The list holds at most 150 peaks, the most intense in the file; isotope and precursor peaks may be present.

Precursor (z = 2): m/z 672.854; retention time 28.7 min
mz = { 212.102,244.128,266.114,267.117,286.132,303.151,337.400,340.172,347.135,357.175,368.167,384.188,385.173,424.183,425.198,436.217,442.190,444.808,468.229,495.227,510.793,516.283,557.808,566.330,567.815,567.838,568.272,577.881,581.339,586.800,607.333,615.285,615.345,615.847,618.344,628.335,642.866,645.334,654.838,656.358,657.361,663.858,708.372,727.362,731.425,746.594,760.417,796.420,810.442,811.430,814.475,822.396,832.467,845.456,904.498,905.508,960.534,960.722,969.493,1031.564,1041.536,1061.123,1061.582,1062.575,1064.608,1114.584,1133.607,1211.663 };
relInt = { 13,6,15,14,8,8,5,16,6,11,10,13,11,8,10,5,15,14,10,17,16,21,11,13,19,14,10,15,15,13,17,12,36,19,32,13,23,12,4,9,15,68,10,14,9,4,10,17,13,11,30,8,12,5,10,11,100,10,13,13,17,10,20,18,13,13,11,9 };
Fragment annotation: 266.114 b3-18; 357.175 a4; 385.173 b4; 424.183 b5-18; 442.190 b5; 495.227 b6-18; 557.808 y12-18^2+; 615.345 y13^2+; 615.847 y13^2+ isotope; 618.344 y6; 663.858 parent-18^2+; 727.362 b8; 731.425 y7; 814.475 y8-18; 832.467 y8; 960.534 y10; 969.493 b10; 1061.582 y11; 1211.663 y13-18
Rank 1: N[+0.9840]PATGATIEIAASK (confidence 90%)
Elemental formula: C57H97N15O22; Monoisotopic mass: 1343.6933 Da; Protein match: DNA-binding protein HU (CCNA_02416, A0A0H3CAE3); Residues: 63-76; Stretches of unproven order: P2-A3, E9-I10, A11-K14

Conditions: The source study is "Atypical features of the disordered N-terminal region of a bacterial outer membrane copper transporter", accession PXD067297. Material from Caulobacter vibrioides NA1000 was analysed. Conditions of this sample: strain: NA1000; medium: PYE. Proteins were subjected to digestion with trypsin. Acquisition instrument: timsTOF Pro.